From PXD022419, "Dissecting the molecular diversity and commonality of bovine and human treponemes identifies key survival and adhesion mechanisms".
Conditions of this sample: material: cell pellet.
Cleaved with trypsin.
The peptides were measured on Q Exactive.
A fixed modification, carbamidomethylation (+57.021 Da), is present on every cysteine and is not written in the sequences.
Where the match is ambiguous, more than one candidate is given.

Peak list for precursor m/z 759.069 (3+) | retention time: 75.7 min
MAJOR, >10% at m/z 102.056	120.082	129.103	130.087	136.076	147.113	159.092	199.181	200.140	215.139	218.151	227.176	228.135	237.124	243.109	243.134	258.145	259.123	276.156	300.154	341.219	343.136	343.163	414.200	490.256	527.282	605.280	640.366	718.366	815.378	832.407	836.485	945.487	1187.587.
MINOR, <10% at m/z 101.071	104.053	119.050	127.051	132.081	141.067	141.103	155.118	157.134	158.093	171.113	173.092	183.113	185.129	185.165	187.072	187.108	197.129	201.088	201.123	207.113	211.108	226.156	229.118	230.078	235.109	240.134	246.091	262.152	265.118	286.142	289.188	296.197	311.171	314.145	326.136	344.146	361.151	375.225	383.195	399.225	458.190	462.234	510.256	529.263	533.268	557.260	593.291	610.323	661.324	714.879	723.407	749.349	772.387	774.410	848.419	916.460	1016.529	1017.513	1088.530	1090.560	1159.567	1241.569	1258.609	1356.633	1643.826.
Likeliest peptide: IINLDALTYAGNALNLDDVEK
Estimated confidence: 99%
Modified residues: none; Elemental formula: C100H163N25O35; Theoretical neutral mass: 2274.1743 Da; Intensity explained: 66%; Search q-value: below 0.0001; Measured neutral mass: 2274.185 Da
Identified fragments: 147.113 y1 +K; 276.156 y2 +E; 375.225 y3 +V; 490.256 y4 +D; 605.280 y5 +D; 718.366 y6 +L; 832.407 y7 +N; 945.487 y8 +L; 1016.529 y9 +A; 1187.587 y11 +GN; 227.176 b2 +II; 341.219 b3 +N; 640.366 b6 +LDA; 129.103 y1-H2O; 130.087 y1-NH3; 258.145 y2-H2O; 815.378 y7-NH3; 836.485 b8-H2O; 199.181 a2; 157.134 AL-CO internal; 185.129 AL internal; 187.072 DA internal; 197.129 LT-H2O internal; 200.140 IN-CO internal; 201.123 LD-CO internal; 207.113 YA-CO internal; 215.139 LT internal; 228.135 IN internal; 229.118 LD internal; 235.109 YA internal; 237.124 TY-CO internal; 243.109 AGN internal; 265.118 TY internal; 300.154 LDA internal; 314.145 AGNA internal; 343.163 NLD internal; 344.146 LDD internal; 414.200 NLDA internal; 458.190 NLDD internal; 102.056 E immonium; 136.076 Y immonium